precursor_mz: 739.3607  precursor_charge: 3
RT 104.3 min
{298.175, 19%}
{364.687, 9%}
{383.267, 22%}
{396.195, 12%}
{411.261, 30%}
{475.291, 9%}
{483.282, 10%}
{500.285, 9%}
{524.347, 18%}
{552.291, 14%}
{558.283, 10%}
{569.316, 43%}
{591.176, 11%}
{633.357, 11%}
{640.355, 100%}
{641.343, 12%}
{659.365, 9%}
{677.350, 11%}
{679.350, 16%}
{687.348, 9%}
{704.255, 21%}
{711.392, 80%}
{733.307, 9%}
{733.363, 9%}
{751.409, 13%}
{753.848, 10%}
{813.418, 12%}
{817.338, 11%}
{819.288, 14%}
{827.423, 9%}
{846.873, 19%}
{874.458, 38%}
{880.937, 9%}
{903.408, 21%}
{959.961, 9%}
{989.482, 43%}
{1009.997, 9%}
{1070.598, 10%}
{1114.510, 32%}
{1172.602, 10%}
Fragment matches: [(298.175, "b3"), (383.267, "a4"), (411.261, "b4"), (524.347, "b5"), (733.363, "precursor-18^3"), (813.418, "b7"), (846.873, "y15^2"), (903.408, "y16^2"), (959.961, "y17^2"), (989.482, "y9"), (1114.510, "b10")]
Peptide candidates:
#1 SPLIIC[Carbamidomethyl]EDADLDQAAQVAHK with a sodium ion in place of a proton (+21.982 Da); the site is not settled, low, 40%

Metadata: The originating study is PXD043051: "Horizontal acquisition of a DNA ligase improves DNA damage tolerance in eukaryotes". Sample source (organism): Adineta vaga. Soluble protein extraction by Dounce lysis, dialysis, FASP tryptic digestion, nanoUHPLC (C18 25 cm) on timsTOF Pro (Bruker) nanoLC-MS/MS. Conditions of this sample: material: whole animal soluble protein extract. Proteins were proteolysed with trypsin. Instrument: timsTOF Pro.